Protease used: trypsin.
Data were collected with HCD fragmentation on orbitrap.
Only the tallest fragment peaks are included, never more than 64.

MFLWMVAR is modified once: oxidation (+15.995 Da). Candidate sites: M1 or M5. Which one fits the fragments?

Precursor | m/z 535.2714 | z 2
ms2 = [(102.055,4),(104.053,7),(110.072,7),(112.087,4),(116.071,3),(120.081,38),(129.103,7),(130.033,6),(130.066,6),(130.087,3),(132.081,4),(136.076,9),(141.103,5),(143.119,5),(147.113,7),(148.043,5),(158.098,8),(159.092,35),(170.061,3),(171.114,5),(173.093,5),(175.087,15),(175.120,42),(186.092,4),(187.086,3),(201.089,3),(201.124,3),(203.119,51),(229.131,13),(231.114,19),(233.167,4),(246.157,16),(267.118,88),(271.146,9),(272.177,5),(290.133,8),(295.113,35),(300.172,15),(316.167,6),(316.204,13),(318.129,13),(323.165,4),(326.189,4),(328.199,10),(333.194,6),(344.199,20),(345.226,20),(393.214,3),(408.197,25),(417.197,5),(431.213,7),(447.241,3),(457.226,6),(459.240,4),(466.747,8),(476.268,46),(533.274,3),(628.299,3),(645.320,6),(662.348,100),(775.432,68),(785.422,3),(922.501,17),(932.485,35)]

The position is M1, as in M(+15.99)FLWMVAR. Placement on M1 fits y4 at 476.268, y5 at 662.348 and y6 at 775.432; placement on M5 does not.

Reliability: 99%
Fragment assignments: 104.05: imm(M) | 112.09: imm(R-NH3) | 120.08: imm(F) | 143.12: internal VA-CO | 159.09: imm(W) | 171.11: internal VA | 175.12: y1 | 229.13: y2-NH3 | 231.11: b2-CH4SO | 246.16: y2 | 267.12: a2 | 272.18: internal LW-CO | 290.13: internal WM-CO | 295.11: b2 | 300.17: internal LW | 318.13: internal WM | 323.17: y5-NH3++ | 328.20: y3-NH3 | 344.20: b3-CH4SO | 345.23: y3 | 408.20: b3 | 417.20: internal WMV | 431.21: internal LWM | 447.24: internal FLW | 459.24: y4-NH3 | 476.27: y4 | 645.32: y5-NH3 | 662.35: y5 | 775.43: y6 | 922.50: y7